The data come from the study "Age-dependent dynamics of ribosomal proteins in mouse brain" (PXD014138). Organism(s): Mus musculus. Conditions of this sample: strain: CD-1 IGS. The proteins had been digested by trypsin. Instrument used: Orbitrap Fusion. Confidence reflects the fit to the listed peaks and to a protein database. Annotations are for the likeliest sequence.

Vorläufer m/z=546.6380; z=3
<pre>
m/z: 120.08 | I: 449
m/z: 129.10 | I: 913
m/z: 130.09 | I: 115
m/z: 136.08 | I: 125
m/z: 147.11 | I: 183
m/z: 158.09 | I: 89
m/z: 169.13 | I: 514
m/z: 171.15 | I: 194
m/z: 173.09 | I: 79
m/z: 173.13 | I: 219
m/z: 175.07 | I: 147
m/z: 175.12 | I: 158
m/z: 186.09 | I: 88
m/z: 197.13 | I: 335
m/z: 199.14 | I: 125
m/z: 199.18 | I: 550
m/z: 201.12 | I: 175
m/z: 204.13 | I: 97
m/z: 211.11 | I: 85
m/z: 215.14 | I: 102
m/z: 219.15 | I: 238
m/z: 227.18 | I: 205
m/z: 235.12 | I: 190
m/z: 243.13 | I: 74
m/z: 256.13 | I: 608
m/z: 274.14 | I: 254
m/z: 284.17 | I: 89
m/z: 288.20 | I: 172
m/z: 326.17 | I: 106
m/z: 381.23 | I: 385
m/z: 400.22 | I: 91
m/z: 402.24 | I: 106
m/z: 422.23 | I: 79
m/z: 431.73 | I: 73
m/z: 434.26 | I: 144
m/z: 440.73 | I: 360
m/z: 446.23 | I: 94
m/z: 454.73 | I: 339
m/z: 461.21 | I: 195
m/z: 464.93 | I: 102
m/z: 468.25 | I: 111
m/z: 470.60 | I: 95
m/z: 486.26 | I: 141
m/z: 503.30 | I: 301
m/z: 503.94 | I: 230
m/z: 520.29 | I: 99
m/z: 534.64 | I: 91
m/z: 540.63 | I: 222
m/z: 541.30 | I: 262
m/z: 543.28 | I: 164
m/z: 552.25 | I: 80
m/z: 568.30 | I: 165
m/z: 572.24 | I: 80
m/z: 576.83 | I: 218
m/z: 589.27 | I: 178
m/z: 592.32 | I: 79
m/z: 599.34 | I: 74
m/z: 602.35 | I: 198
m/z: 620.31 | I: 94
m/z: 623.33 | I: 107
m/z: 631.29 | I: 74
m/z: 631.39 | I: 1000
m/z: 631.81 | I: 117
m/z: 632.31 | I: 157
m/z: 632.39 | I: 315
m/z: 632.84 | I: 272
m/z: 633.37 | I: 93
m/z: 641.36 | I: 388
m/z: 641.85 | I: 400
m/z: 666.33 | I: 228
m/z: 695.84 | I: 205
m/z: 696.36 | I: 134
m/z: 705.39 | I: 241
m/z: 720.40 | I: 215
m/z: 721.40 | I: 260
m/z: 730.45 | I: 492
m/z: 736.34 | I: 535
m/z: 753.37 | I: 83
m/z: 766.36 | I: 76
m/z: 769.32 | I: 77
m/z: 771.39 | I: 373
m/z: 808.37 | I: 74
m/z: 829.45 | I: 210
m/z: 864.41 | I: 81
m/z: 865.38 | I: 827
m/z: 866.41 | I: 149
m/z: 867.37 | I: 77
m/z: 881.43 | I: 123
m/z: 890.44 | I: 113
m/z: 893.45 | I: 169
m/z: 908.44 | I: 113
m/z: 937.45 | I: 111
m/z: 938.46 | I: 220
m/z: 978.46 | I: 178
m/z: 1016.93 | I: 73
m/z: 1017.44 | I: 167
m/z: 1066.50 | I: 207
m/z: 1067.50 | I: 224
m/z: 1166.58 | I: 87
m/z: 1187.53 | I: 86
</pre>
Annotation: y1 147.11 | y5 631.39 | y6 730.45 | y7 2+ 434.26 | y9 2+ 520.29 | y10 2+ 576.83 | y11 2+ 641.36 | y12 2+ 705.39 | b4 486.26 | b5 599.34 | b7 771.39 | b8 908.44 | b8 2+ 454.73 | y1-H2O 129.10 | y1-NH3 130.09 | y11-NH3 2+ 632.84 | b2-H2O 211.11 | b4-H2O 468.25 | b4-NH3 2+ 235.12 | b7-H2O 753.37 | b8-H2O 890.44 | a2 201.12 | precursor-H2O 3+ 540.63
Proposed sequence: (fo)-SIKELGDHVTNLRK 75% / S(fo)IKELGDHVTNLRK 10%
The peaks do not settle the modification site.